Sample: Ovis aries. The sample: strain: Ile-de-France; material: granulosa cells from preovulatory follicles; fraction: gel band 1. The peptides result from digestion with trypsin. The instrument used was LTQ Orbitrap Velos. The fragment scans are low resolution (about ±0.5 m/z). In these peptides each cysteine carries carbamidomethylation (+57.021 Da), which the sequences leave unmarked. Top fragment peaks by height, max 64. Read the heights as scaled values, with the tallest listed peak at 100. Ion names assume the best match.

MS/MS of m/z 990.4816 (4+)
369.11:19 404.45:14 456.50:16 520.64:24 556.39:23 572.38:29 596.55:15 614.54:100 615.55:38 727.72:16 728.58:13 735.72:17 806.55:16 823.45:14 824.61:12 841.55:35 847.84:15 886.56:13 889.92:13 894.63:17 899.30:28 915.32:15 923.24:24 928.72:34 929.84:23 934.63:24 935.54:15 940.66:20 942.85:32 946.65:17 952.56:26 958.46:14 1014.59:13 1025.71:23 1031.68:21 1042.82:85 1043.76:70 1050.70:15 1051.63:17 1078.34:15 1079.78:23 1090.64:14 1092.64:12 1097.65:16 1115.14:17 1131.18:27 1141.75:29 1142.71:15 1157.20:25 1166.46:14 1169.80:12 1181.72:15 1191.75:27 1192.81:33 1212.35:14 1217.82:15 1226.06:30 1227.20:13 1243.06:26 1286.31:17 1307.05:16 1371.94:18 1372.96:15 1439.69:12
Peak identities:
y5	614.54
y9	1042.82
y9 13C	1043.76
y5 13C	615.55
y7	841.55
y8	928.72
b5	572.38
y10	1141.75
b15++	899.30
b8	952.56
y9-NH3	1025.71
y8 13C	929.84
b17++	1031.68
y12	1371.94
y6	727.72
y10 13C	1142.71
y12 13C	1372.96
y5-H2O	596.55
b19++	1169.80
Putative peptide: DNENVVNEYSSHLEKHQLYIHETVNSNIPTKLR with a potassium ion in place of a proton (+37.956 Da); the site is not settled
P(correct): 90%
Also possible: none
Observed mass: 3957.897 Da